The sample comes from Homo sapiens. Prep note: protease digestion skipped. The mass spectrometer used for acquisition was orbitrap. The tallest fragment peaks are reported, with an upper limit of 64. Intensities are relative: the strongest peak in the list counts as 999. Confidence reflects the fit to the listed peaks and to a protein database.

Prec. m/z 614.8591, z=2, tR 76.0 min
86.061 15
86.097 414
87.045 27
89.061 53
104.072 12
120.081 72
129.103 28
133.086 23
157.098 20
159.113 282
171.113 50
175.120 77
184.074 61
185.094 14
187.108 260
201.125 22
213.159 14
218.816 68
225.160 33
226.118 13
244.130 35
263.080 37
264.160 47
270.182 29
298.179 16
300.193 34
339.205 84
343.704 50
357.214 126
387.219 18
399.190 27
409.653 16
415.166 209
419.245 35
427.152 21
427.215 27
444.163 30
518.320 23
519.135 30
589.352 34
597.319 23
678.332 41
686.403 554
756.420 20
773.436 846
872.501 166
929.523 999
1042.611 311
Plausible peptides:
* SVIGVSPAVMIR | 0.99
Elemental formula: C54H97N15O15S | Theoretical neutral mass: 1227.7009 Da | Mass error: +2.2 ppm | Intensity explained: 83% | Measured neutral mass: 1227.704 Da | Order taken from the database: S1-V2, M10-I11
Fragment assignments: {"929.523": "y9+", "773.436": "y7+", "686.403": "y6+", "86.097": "imm(L/I)", "1042.611": "y10+", "159.113": "a2+", "187.108": "b2+", "872.501": "y8+", "357.214": "b4+", "339.205": "b4-H2O+", "175.120": "y1+", "343.704": "y6++", "171.113": "internal IG", "244.130": "internal GVS", "419.245": "y3+", "589.352": "y5+", "300.193": "b3+", "270.182": "internal VIG", "129.103": "internal GV-CO", "518.320": "y4+", "756.420": "y7-NH3+", "157.098": "internal GV", "387.219": "y7++", "213.159": "internal VI", "185.094": "internal SP", "226.118": "internal GVS-H2O"}